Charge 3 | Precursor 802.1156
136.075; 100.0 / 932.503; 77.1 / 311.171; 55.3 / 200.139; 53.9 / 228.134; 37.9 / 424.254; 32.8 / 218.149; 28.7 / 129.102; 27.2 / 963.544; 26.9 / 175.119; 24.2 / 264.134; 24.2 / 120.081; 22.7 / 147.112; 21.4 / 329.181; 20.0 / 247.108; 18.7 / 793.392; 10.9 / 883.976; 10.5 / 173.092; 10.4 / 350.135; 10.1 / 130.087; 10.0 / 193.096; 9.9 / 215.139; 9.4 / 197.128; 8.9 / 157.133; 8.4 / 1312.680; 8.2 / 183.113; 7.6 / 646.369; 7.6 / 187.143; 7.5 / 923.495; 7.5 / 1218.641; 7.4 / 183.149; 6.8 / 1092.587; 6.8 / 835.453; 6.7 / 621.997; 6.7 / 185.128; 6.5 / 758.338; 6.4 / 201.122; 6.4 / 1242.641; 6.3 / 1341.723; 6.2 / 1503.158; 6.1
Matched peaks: y1 = 175.119, y11 = 1341.723, y15++ = 835.453, y16++ = 883.976, y17++ = 932.503, b2 = 228.134, b3 = 329.181, y17-H2O++ = 923.495, b3-H2O = 311.171, b4-H2O = 424.254, a2 = 200.139, LA-CO internal = 157.133, LA internal = 185.128, LT-CO internal = 187.143, VP internal = 197.128, LT internal = 215.139, imm(Y) = 136.075
Likeliest peptide: NLTIVPPGTGIVHQVNLEYLAR - fairly confident
Formula: C109H178N30O31
Error: -1.0 ppm
Bond coverage: 7 of 21
Neutral mass: 2403.325 Da
Residues the ladder does not order: N1-L2, I4-V5, G8-I11, V12-A21

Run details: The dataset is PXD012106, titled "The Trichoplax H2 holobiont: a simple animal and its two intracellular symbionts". Taxon: Trichoplax sp. H2. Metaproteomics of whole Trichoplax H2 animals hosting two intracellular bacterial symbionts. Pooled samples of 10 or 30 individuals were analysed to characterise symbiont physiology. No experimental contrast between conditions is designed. The sample: material: whole animals. Proteins were subjected to digestion with trypsin. Fragmentation: HCD; instrument: Q Exactive.